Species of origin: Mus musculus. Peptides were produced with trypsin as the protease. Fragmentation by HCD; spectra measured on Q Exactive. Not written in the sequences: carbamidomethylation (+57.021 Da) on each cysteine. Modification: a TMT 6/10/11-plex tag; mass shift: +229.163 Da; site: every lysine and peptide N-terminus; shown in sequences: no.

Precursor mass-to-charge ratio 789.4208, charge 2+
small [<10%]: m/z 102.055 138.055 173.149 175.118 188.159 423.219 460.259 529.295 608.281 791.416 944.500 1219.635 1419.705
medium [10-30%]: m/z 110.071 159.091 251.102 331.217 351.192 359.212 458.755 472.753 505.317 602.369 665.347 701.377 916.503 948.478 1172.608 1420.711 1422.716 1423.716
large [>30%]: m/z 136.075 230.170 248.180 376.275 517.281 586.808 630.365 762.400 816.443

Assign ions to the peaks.
376.275: y1 +K, 505.317: y2 +E, 665.347: y3 +C, 762.400: y4 +P, 948.478: y5 +W, 1219.635: y8 +TGL, 359.212: b1 +E, 460.259: b2 +T, 517.281: b3 +G, 630.365: b4 +L, 816.443: b5 +W, 331.217: a1, 602.369: a4, 102.055: imm(E), 159.091: imm(W), 230.170: intact tag

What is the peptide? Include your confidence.
#1 ETGLWPCEK, high